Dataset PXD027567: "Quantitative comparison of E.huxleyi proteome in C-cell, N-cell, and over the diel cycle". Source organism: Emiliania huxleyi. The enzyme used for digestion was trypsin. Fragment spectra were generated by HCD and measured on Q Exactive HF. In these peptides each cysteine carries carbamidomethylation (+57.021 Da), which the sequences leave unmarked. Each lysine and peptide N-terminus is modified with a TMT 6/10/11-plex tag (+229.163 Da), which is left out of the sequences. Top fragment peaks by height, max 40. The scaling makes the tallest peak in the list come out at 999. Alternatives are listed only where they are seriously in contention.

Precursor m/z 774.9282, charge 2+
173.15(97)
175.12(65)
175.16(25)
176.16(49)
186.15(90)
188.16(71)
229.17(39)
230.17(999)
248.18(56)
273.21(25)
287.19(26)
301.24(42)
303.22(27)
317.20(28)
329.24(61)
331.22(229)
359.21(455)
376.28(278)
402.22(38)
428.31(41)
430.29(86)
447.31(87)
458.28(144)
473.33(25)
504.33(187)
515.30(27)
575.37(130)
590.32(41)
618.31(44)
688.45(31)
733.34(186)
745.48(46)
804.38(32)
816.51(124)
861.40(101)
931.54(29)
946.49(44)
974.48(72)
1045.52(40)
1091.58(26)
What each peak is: 230.17 = whole tag; 359.21 = b1; 376.28 = y1; 331.22 = a1; 504.33 = y3; 733.34 = b4; 458.28 = b2; 575.37 = y4; 816.51 = y7; 861.40 = b6; 447.31 = y2; 430.29 = a2; 974.48 = b7; 745.48 = y6; 946.49 = a7; 618.31 = b3; 590.32 = a3; 1045.52 = b8; 804.38 = b5; 688.45 = y5; 931.54 = y8; 1091.58 = y9
Call: EVCDAGLAGAK
Reliability: 0.99
PTMs: only the fixed ones
Elemental formula: C60[13C]8H115N15[15N]2O21S
Theoretical neutral mass: 1547.8383 Da
Precursor mass error: +2.3 ppm
Bonds covered: 10 of 10
Stretches of unproven order: none